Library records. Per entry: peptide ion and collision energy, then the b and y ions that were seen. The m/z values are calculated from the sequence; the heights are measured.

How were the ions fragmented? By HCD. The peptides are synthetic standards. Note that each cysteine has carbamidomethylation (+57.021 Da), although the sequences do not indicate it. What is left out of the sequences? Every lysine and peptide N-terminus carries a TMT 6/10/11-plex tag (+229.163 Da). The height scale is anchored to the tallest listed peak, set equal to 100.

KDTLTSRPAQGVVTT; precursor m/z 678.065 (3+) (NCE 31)
120.066	13	y1+
221.113	33	y2+
351.731	100	b2++
630.887	7	b7++
807.472	7	b11++
857.007	33	b12++
906.541	33	b13++
1330.733	13	y13+

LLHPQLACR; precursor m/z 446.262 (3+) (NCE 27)
175.119	2	y1+
297.202	8	b3++
335.150	1	y2+
343.254	6	b1+
372.695	100	y6++
406.187	8	y3+
409.758	8	b5++
456.338	28	b2+
466.300	2	b6++
501.819	2	b7++
519.271	18	y4+
593.397	28	b3+
647.329	7	y5+
744.382	6	y6+

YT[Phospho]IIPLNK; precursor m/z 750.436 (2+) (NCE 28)
376.276	10	y1+
393.234	20	b1+
490.319	7	y2+
574.248	21	b2+
603.403	2	y3+
687.332	9	b3+
700.456	100	y4+
800.416	35	b4+
813.540	26	y5+
926.624	32	y6+

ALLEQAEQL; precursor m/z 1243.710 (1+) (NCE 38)
260.160	2	y2+
301.207	79	b1+
414.291	100	b2+
527.375	58	b3+
656.418	64	b4+
784.477	42	b5+
855.514	17	b6+
984.556	11	b7+
1112.615	3	b8+

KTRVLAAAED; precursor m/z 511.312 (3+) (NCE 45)
134.045	46	y1+
263.087	4	y2+
294.218	4	b1++
344.742	2	b2++
422.792	17	b3++
472.326	7	b4++
528.868	28	b5++
564.387	86	b6++
599.905	100	b7++
635.424	40	b8++
699.945	5	b9++

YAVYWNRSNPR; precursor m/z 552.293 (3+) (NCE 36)
175.119	44	y1+
272.172	23	y2+
315.178	5	y5++
372.199	6	y6++
386.215	6	y3+
393.234	20	b1+
464.271	55	b2+
473.247	33	y4+
546.770	4	y8++
563.339	100	b3+
591.817	14	b7++
596.305	9	y9++
629.348	3	y5+
631.823	25	y10++
635.333	10	b8++
692.354	54	b9++
726.402	96	b4+
740.880	19	b10++
743.391	4	y6+
929.470	5	y7+
1026.525	4	b6+
1092.533	4	y8+

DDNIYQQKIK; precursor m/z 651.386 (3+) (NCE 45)
345.197	53	b1+
376.276	93	y1+
423.812	3	y3++
460.224	100	b2+
487.842	4	y4++
489.360	38	y2+
551.871	4	y5++
574.267	100	b3+
633.403	4	y6++
687.351	44	b4+
732.398	6	b8++
746.966	3	y8++
846.618	6	y3+
850.414	22	b5+
974.676	3	y4+
978.473	14	b6+
1102.735	2	y5+
1106.532	9	b7+
1265.798	4	y6+